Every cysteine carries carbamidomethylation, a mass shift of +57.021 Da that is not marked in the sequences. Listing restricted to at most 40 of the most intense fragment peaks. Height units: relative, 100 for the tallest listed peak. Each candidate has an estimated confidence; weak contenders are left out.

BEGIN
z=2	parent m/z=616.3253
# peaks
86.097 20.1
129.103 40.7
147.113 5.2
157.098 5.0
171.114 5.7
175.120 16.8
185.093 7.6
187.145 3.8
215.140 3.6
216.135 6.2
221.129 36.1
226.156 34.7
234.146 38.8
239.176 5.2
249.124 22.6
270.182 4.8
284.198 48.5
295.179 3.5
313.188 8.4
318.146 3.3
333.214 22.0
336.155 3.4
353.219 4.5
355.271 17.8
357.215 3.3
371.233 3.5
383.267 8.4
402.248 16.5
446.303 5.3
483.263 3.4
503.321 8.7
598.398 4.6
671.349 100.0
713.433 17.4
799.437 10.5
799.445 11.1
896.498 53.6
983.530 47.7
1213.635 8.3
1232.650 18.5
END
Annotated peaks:
* 175.120 = y1
* 402.248 = y3
* 671.349 = y6
* 799.445 = y7
* 896.498 = y8
* 983.530 = y9
* 249.124 = b2
* 336.155 = b3
* 483.263 = y9-H2O²⁺
* 318.146 = b3-H2O
* 221.129 = a2
* 157.098 = int(SP-CO)
* 185.093 = int(SP)
* 226.156 = int(PK)
* 295.179 = int(SPK-H2O)
* 313.188 = int(SPK)
Sequence: TFSPKPGDVQR
Probability: 0.99
Elemental formula: C54H86N16O17
Error: +0.3 ppm
Bond coverage: 6 of 10
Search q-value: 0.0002
From protein: Large ribosomal subunit protein uL13 (rplM, A0ABY3Z3T1)
Residues: 3-13
Taxon: Streptomyces rimosus
Measured neutral mass: 1230.636 Da
Order not shown by the fragments: T1-F2, P6-D8, V9-Q10

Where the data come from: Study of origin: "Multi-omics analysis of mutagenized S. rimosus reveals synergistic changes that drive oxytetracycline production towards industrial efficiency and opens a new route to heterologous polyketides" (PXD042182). Species sampled: Streptomyces rimosus subsp. rimosus. Enzyme: trypsin. Acquisition instrument: Q Exactive HF. Multiply charged fragments may be listed at their singly charged m/z, since the data were charge-deconvoluted.